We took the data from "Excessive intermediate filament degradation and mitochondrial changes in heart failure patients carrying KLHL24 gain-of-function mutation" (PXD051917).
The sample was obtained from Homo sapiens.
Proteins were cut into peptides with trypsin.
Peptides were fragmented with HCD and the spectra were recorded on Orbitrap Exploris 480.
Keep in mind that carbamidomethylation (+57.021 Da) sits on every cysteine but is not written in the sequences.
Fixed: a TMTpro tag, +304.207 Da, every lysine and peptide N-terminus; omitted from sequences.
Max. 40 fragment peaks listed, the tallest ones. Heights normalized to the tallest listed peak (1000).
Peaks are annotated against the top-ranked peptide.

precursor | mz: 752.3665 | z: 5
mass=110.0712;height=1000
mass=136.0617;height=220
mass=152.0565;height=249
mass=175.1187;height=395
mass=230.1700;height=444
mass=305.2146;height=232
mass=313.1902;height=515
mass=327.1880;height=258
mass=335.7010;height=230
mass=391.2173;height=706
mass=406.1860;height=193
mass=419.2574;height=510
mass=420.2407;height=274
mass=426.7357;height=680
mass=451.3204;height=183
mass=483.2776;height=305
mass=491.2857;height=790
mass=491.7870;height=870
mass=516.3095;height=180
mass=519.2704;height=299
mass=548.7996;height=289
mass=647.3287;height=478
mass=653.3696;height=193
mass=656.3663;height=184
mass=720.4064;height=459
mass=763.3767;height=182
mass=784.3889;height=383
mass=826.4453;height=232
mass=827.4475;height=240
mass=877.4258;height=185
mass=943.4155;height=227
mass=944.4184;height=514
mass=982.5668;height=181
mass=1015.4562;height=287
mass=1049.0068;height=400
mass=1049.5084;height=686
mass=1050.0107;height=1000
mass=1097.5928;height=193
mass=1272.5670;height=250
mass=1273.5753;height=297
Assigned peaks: {"110.07": "imm. H", "391.22": "b4^2+", "426.74": "b5^2+", "944.42": "y7", "419.26": "b1", "647.33": "y5", "175.12": "y1", "784.39": "y6", "483.28": "b6^2+", "519.27": "y4", "1015.46": "y8", "327.19": "b3^2+", "305.21": "cleaved tag", "406.19": "y3", "653.37": "b3", "877.43": "b21^3+", "763.38": "b17^3+", "516.31": "b2"}
Sequence: NPHQALLHTANRPEDECVGEGLACHQLCAR (prob. 99%)
Elemental formula: C149[13C]7H250N50[15N]2O50S3; Error: +0.1 ppm; Matched intensity: 45%; Bonds covered: 15 of 29; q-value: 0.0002; From protein: Receptor tyrosine-protein kinase erbB-2 (ERBB2, P04626); Position in protein: 488-517; Species: Homo sapiens; Order not shown by the fragments: L7-C17, V18-G21, C28-A29